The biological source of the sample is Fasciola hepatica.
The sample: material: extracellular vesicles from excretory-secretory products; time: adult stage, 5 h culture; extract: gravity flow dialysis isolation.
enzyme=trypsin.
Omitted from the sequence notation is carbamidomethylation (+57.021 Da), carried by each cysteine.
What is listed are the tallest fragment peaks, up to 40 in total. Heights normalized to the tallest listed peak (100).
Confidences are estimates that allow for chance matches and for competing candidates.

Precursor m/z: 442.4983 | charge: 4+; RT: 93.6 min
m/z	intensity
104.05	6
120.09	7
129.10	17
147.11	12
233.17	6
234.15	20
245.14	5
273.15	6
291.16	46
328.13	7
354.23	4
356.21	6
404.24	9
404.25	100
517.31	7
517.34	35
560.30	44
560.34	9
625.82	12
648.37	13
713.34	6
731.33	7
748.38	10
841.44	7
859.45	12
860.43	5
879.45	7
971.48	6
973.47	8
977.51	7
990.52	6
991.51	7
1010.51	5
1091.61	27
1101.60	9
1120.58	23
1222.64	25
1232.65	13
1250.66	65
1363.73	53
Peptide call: KLGTDESKFIMILGSK 90%
Modified residues: none | Monoisotopic mass: 1765.9648 Da | Precursor error: -0.4 ppm | Share of listed intensity explained: 68% | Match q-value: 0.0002 | Protein: Annexin (D915_007003, A0A4E0RZC0) | Location: 777-792 | Organism: Fasciola hepatica
Fragment annotation: [(404.25, "y4+"), (1250.66, "b11+"), (1363.73, "b12+"), (291.16, "y3+"), (560.30, "b10++"), (517.34, "y5+"), (234.15, "y2+"), (648.37, "y6+"), (1232.65, "b11-H2O+"), (859.45, "b8+"), (147.11, "y1+"), (625.82, "b11++"), (1101.60, "b10-H2O+"), (841.44, "b8-H2O+"), (273.15, "y3-H2O+"), (104.05, "immonium M"), (713.34, "b7-H2O+")]